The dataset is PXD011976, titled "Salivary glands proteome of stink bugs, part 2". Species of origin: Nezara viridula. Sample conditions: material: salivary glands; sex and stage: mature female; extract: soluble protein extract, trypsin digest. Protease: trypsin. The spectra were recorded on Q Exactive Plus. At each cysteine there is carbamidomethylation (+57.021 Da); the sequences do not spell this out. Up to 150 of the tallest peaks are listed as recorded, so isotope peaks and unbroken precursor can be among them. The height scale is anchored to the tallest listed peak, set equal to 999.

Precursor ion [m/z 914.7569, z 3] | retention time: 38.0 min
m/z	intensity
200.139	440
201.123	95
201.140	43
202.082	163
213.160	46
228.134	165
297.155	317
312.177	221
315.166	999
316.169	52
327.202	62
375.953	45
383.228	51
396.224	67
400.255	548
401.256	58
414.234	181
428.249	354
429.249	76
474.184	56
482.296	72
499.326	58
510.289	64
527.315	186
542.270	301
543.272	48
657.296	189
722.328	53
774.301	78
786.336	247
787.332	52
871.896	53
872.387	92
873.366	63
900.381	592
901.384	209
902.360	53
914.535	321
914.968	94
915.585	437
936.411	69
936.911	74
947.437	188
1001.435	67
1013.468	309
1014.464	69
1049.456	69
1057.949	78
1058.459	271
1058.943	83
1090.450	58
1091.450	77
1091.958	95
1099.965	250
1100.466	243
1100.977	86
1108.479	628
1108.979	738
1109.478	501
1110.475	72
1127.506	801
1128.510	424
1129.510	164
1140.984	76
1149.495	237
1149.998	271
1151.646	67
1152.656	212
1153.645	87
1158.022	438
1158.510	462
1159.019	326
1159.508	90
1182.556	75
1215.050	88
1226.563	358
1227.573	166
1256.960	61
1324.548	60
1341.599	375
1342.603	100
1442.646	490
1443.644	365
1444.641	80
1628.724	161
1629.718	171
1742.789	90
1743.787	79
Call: LSNIVTNEENWTDVNLNEDTEHR
Match confidence: 99%
Could also be: none found
Elemental formula: C114H176N34O45; Monoisotopic mass: 2741.2529 Da; Backbone bonds with an ion: 18 of 22; Measured neutral mass: 2741.249 Da
Peak labels: [(312.177, "y2"), (542.270, "y4"), (657.296, "y5"), (786.336, "y6"), (900.381, "y7"), (1013.468, "y8"), (1127.506, "y9"), (1226.563, "y10"), (1341.599, "y11"), (1442.646, "y12"), (1628.724, "y13"), (1742.789, "y14"), (871.896, "y14(2+)"), (936.411, "y15(2+)"), (1057.949, "y17(2+)"), (1108.479, "y18(2+)"), (1158.022, "y19(2+)"), (201.123, "b2"), (315.166, "b3"), (428.249, "b4"), (527.315, "b5"), (1099.965, "y18-17(2+)"), (1149.495, "y19-17(2+)"), (297.155, "b3-18"), (510.289, "b5-17"), (400.255, "a4"), (499.326, "a5"), (200.139, "int. NI-28"), (202.082, "int. SN"), (213.160, "int. IV"), (228.134, "int. NI"), (327.202, "int. NIV"), (414.234, "int. SNIV"), (474.184, "int. TNEE"), (201.140, "int. NI-28 iso1"), (316.169, "b3 iso1"), (401.256, "a4 iso1"), (429.249, "b4 iso1"), (543.272, "y4 iso1"), (901.384, "y7 iso1"), (936.911, "y15(2+) iso1"), (1014.464, "y8 iso1"), (1100.466, "y18-17(2+) iso1"), (1100.977, "y18-17(2+) iso2"), (1108.979, "y18(2+) iso1"), (1109.478, "y18(2+) iso2"), (1128.510, "y9 iso1"), (1129.510, "y9 iso2"), (1149.998, "y19-17(2+) iso1"), (1227.573, "y10 iso1"), (1342.603, "y11 iso1"), (1443.644, "y12 iso1"), (1444.641, "y12 iso2"), (1629.718, "y13 iso1"), (1743.787, "y14 iso1")]